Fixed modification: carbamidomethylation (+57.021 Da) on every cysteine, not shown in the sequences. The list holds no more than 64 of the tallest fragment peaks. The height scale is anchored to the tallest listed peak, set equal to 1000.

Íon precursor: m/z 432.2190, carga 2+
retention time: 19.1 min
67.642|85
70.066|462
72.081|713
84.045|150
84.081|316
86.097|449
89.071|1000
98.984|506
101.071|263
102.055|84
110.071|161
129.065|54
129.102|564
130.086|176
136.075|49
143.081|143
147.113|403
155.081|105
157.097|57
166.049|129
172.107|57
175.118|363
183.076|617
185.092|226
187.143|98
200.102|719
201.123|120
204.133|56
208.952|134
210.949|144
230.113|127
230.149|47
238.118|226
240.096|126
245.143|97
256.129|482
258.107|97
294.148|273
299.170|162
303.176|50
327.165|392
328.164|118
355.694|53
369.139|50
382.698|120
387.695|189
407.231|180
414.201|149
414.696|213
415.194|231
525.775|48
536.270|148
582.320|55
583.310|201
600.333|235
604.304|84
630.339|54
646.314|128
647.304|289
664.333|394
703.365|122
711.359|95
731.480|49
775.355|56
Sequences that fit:
- AQQELM[Oxidation]K - 0.99
Elemental formula: C35H62N10O13S; Bond coverage: 5 of 6; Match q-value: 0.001; Protein match: Rho GTPase-activating protein 25 (ARHGAP25, P42331); Position in protein: 269-275; Organism: Homo sapiens
Assignments:
84.045: immonium E-H2O
84.081: immonium K-NH3
86.097: immonium L/I
101.071: immonium Q
102.055: immonium E
129.102: y1-H2O
130.086: y1-NH3
147.113: y1
172.107: a2
183.076: b2-NH3
200.102: b2
230.149: y2-CH4SO
294.148: y2
328.164: b3
387.695: y6-H2O(2+)
407.231: y3
536.270: y4
600.333: y5-CH4SO
647.304: y5-NH3
664.333: y5

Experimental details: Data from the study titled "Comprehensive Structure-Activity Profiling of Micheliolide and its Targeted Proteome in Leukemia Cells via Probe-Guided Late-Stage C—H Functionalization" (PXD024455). The sample material stems from Homo sapiens. Sample conditions: strain: M9-ENL1; material: cell lysate; extract: neutravidin pull-down with biotinylated micheliolide probe. enzyme=trypsin. MS2 spectra: HCD, acquired on Q Exactive Plus.